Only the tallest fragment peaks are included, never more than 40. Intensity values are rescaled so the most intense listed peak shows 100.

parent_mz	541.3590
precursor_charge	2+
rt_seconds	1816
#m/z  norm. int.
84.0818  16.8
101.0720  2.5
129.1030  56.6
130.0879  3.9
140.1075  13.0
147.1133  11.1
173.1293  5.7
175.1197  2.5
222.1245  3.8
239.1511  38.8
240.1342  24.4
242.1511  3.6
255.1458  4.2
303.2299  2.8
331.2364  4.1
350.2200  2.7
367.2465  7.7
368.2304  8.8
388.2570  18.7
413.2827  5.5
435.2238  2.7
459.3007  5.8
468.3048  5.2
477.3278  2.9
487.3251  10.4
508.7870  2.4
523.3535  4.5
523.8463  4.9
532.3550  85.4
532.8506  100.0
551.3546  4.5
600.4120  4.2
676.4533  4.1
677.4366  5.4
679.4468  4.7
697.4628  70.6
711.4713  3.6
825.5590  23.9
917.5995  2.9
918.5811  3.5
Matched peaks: 147.1133 [y1]; 331.2364 [y2]; 388.2570 [y3]; 487.3251 [y4]; 600.4120 [y5]; 697.4628 [y6]; 825.5590 [y7]; 413.2827 [y7++]; 477.3278 [y8++]; 468.3048 [b8++]; 129.1030 [y1-H2O]; 130.0879 [y1-NH3]; 239.1511 [b2-H2O]; 240.1342 [b2-NH3]; 367.2465 [b3-H2O]; 368.2304 [b3-NH3]; 676.4533 [b6-H2O]; 677.4366 [b6-NH3]; 917.5995 [b8-H2O]; 918.5811 [b8-NH3]; 459.3007 [b8-H2O++]; 101.0720 [a1]; 532.3550 [precursor-H2O++]; 532.8506 [precursor-NH3++]; 242.1511 [int(GK[Propionyl])]; 551.3546 [int(PLVGK[Propionyl])]; 84.0818 [immonium K-NH3]
Best candidate: QKKPLVGK[Propionyl]K - high
Modified residues: propionylation on K8
Molecular formula: C50H92N14O12
Calculated monoisotopic mass: 1080.7019 Da
Explained intensity: 90%
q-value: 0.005
Source protein: Large ribosomal subunit protein uL4 (RPL4, P36578)
Residues: 392-400
Taxon: Homo sapiens

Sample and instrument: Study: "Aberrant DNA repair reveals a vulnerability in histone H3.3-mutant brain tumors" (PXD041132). The sample under study is from Homo sapiens. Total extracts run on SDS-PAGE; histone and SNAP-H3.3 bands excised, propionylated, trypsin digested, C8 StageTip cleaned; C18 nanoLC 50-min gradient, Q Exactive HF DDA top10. Experimental condition: strain: U2OS; material: cells (histone gel bands from total extract). Digestion: trypsin. Acquisition: HCD on Q Exactive HF.